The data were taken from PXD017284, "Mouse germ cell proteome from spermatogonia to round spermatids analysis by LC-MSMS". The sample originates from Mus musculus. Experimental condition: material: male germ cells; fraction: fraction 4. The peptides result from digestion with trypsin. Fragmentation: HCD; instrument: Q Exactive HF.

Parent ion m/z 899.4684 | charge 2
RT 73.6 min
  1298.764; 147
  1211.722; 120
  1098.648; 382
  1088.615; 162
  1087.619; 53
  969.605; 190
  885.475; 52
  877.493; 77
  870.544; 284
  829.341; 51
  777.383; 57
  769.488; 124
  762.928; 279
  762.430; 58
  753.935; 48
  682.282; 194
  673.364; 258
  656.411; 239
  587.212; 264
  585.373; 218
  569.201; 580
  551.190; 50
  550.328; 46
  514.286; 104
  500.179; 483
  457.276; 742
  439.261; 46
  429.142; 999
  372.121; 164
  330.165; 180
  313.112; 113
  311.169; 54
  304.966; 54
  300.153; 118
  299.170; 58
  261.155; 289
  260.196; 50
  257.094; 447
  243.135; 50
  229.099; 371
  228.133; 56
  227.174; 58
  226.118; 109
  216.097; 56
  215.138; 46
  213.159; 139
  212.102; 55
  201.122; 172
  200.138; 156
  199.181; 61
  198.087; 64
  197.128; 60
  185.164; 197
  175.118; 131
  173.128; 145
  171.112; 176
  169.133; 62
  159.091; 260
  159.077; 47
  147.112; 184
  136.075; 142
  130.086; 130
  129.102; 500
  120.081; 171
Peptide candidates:
- C[Pyro-carbamidomethyl]IDGASIEVTLAKPVNK | 75%
- something else | 25%
Peaks accounted for:
- b4, 429.142
- y4, 457.276
- b6-H2O, 569.201
- y1-H2O, 129.102
- b5, 500.179
- b2, 257.094
- y10, 1098.648
- a2, 229.099
- y2, 261.155
- y8, 870.544
- b6, 587.212
- y6, 656.411
- y5, 585.373
- b7-H2O, 682.282
- y9, 969.605
- y1, 147.112
- internal SIE, 330.165
- internal SI, 201.122
- b3, 372.121
- internal AK, 200.138
- y12, 1298.764
- internal SI-CO, 173.128
- y1-NH3, 130.086
- y7, 769.488
- y11, 1211.722
- internal GAS-H2O, 198.087
- internal PV-CO, 169.133
- internal PV, 197.128
- y15-H2O++, 762.430
- internal GAS, 216.097
- internal PVN, 311.169
- b8, 829.341
- internal IE, 243.135
- internal AS, 159.077
- internal TL, 215.138